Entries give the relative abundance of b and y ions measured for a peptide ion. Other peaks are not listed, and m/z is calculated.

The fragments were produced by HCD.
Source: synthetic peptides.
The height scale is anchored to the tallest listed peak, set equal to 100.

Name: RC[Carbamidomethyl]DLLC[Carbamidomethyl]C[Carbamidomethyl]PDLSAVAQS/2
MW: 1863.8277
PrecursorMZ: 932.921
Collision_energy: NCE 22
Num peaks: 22
234.108 69 y2
305.146 44 y3
404.214 17 y4
475.251 15 y5
595.741 20 b9(2+)
652.283 63 b10(2+)
658.334 40 b5
695.799 37 b11(2+)
731.318 82 b12(2+)
780.852 61 b13(2+)
816.371 58 b14(2+)
818.365 53 b6
880.400 28 b15(2+)
887.447 22 y9
978.395 85 b7
1047.478 19 y10
1190.475 33 b9
1303.559 48 b10
1390.591 27 b11
1461.628 66 b12
1560.697 100 b13
1631.734 63 b14

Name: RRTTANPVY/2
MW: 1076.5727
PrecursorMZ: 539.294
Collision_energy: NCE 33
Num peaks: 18
182.081 6 y1
258.156 1 b4(2+)
281.150 3 y2
293.675 2 b5(2+)
313.210 2 b2
350.696 39 b6(2+)
378.202 17 y3
399.222 100 b7(2+)
414.257 1 b3
448.757 70 b8(2+)
492.245 1 y4
515.305 1 b4
586.342 3 b5
700.385 16 b6
765.378 1 y7
797.438 1 b7
896.506 1 b8
921.479 1 y8

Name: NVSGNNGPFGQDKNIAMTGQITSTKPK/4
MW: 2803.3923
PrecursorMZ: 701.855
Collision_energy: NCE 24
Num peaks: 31
147.113 2 y1
214.119 25 b2
244.166 5 y2
301.151 3 b3
372.261 1 y3
472.215 1 b5
473.308 2 y4
530.803 2 y10(2+)
560.340 3 y5
596.324 2 y11(2+)
631.842 3 y12(2+)
640.007 1 y18(3+)
661.388 7 y6
721.381 2 y20(3+)
740.388 4 y21(3+)
774.472 4 y7
778.402 3 y22(3+)
807.387 2 b16(2+)
816.416 5 y23(3+)
835.424 14 y24(3+)
854.419 3 b25(3+)
864.434 100 y25(3+)
897.457 2 y26(3+)
923.431 1 b18(2+)
930.996 1 y17(2+)
951.942 1 b19(2+)
959.552 3 y9
1060.600 2 y10
1110.078 1 y21(2+)
1191.640 2 y11
1262.677 3 y12

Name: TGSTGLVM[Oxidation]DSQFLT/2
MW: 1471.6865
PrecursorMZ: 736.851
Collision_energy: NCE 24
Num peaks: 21
120.066 14 y1
159.076 7 b2
233.150 58 y2
246.108 9 b3
347.156 7 b4
380.218 10 y3
404.178 5 b5
508.277 2 y4
517.262 30 b6
595.309 3 y5
616.330 35 b7
710.336 8 y6
763.365 10 b8
857.371 10 y7
878.392 14 b9
956.439 5 y8
965.424 7 b10
1093.483 89 b11
1126.545 3 y10
1240.551 100 b12
1353.635 4 b13